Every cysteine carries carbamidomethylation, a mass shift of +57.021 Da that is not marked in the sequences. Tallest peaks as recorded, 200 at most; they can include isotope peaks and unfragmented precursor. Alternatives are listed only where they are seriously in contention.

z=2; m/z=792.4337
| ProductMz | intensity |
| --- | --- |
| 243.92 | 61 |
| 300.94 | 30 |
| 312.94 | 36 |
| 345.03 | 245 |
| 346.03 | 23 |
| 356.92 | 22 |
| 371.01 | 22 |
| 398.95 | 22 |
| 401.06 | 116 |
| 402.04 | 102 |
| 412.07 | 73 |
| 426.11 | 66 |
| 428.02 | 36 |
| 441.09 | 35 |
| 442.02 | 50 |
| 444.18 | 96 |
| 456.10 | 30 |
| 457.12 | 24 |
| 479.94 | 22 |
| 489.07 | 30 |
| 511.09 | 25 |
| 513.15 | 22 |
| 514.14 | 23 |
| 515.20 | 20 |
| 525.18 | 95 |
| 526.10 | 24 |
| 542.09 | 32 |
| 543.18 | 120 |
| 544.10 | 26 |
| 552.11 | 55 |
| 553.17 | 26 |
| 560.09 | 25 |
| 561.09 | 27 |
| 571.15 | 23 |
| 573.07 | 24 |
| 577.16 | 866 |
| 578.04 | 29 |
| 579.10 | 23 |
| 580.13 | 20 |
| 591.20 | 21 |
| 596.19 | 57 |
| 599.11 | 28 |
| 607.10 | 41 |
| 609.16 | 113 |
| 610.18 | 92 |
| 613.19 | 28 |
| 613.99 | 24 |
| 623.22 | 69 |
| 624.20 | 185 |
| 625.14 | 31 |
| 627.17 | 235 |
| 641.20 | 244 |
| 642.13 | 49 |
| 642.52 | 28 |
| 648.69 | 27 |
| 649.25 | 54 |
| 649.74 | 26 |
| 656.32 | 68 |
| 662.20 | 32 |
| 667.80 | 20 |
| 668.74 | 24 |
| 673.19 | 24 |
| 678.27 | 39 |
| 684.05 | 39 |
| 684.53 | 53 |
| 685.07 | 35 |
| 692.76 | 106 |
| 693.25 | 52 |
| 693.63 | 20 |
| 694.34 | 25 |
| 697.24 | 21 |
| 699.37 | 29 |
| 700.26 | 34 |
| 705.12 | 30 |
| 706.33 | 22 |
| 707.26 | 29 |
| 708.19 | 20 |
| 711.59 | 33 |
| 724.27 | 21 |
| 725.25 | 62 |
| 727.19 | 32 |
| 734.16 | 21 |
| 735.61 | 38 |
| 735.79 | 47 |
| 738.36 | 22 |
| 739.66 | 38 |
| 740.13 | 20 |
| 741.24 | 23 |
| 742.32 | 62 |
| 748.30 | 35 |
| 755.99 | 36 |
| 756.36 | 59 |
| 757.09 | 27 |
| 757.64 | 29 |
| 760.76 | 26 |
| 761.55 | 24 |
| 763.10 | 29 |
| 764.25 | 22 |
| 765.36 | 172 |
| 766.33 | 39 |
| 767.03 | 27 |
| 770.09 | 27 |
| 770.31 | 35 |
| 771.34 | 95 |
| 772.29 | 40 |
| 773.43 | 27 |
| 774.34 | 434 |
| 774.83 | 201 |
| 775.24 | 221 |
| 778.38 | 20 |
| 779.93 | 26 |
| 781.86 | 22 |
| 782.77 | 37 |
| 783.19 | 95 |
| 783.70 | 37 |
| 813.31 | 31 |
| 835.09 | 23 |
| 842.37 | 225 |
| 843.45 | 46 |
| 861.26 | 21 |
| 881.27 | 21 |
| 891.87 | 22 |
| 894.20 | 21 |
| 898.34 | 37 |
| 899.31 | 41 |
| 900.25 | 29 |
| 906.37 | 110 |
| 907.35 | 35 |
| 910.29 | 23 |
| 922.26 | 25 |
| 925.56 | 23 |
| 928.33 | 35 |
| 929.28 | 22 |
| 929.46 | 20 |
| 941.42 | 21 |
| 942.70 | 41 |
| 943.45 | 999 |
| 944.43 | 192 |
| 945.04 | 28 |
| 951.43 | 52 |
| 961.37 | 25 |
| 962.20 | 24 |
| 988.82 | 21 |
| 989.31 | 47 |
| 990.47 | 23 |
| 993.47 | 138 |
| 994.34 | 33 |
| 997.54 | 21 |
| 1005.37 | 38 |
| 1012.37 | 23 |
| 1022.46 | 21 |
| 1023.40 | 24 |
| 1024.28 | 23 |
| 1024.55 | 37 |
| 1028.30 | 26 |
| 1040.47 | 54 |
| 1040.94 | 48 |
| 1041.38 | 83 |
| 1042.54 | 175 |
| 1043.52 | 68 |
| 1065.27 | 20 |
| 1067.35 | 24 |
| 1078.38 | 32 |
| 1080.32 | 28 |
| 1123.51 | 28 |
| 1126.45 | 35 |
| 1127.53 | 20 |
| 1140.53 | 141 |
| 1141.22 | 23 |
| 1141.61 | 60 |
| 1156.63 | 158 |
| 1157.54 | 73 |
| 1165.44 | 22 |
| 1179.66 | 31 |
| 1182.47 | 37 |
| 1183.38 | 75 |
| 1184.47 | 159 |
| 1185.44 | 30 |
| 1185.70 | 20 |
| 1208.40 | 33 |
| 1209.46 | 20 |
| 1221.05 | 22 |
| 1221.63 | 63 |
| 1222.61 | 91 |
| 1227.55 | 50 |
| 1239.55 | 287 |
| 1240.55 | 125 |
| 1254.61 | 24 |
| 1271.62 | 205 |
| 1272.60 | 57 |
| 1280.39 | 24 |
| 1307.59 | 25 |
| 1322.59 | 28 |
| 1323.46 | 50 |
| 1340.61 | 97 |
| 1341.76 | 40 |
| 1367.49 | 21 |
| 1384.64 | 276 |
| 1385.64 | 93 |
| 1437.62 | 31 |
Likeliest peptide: AQLDNVTADLVVTPK (confidence 50%); else AQLDNVTADIVVTPK (confidence 50%)
Neutral mass: 1582.853 Da
Peaks accounted for, taking the likeliest candidate: y(9) = 943.45, b(12) = 1239.55, y(13) = 1384.64, y(3) = 345.03, b(6) = 641.20, y(8) = 842.37, y(12) = 1271.62, y(9) 13C = 944.43, b(6)-NH3 = 624.20, y(10) = 1042.54, y(11) = 1156.63, b(11) = 1140.53, b(12) 13C = 1240.55, y(5) = 543.18, y(13)++ = 692.76, b(13) = 1340.61, y(4) = 444.18, b(5)-NH3 = 525.18, y(7) = 771.34, precursor-H2O++ = 783.19, y(13) 13C = 1385.64, b(12)-NH3 = 1222.61, b(10) = 1041.38, y(11) 13C = 1157.54, b(6)-H2O = 623.22, y(10) 13C = 1043.52, y(6) = 656.32, b(7) = 742.32, b(7)-NH3 = 725.25, y(12) 13C = 1272.60, b(6) 13C = 642.13, y(8) 13C = 843.45, b(13) 13C = 1341.76, y(7) 13C = 772.29, b(4) = 428.02, b(9) = 928.33, b(5) = 542.09, b(14) = 1437.62, b(8) = 813.31, b(6)-NH3 13C = 625.14, a(6) = 613.19, b(11)-NH3 = 1123.51, b(13)-H2O = 1322.59, y(5) 13C = 544.10, b(10)-H2O = 1023.40, y(12)-NH3 = 1254.61, b(5)-NH3 13C = 526.10, b(9)-H2O = 910.29, a(5) = 514.14, b(9) 13C = 929.28, b(7)-H2O = 724.27

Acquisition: This one is from Rhizobium cf. leguminosarum. Sample details: material: whole cell lysate; treatment: sulfoquinovose. The peptides result from digestion with trypsin. Fragmentation was carried out by CID, with LTQ Orbitrap Elite as the instrument. Expect fragment mass errors of up to 0.5 m/z.